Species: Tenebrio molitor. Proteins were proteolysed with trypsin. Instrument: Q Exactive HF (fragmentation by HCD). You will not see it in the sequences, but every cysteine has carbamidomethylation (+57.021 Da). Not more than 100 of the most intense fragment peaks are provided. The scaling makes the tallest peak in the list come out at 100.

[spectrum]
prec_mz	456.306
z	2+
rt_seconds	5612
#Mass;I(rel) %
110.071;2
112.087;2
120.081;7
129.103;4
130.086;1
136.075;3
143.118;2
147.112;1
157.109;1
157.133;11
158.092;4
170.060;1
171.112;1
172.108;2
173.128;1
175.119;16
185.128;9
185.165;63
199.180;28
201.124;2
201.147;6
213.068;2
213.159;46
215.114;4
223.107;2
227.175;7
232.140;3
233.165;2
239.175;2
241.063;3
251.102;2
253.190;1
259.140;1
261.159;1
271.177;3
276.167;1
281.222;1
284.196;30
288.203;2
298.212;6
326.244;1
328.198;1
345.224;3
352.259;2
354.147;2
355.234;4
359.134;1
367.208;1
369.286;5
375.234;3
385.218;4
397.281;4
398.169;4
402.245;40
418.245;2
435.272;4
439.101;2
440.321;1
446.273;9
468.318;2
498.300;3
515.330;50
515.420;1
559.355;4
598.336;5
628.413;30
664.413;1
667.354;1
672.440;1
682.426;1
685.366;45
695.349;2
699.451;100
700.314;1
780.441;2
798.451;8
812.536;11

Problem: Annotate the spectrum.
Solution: 112.09: immonium R-NH3 | 143.12: int(LG-CO) | 157.11: y1-H2O | 157.13: int(LA-CO) | 158.09: y1-NH3 | 171.11: int(LG) | 175.12: y1 | 185.13: int(LA) | 185.17: a2 | 199.18: int(IL-CO) | 213.16: b2 | 215.11: y2-NH3 | 227.18: int(IL) | 232.14: y2 | 284.20: b3 | 298.21: int(LAI) | 328.20: y3-NH3 | 345.22: y3 | 355.23: int(AILG) | 369.29: a4 | 385.22: y4-NH3 | 397.28: b4 | 402.25: y4 | 498.30: y5-NH3 | 515.33: y5 | 628.41: y6 | 682.43: y7-NH3 | 699.45: y7 | 812.54: y8

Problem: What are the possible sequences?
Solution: VLAILGLGR (99%)

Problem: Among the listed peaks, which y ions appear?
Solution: y1, y2, y3, y4, y5, y6, y7 and y8.

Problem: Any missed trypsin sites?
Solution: No missed sites.

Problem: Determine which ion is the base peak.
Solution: At m/z 699.451 the ion is y7, which denotes the last 7 residues (AILGLGR), charge 1+.

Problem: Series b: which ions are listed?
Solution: b2, b3 and b4.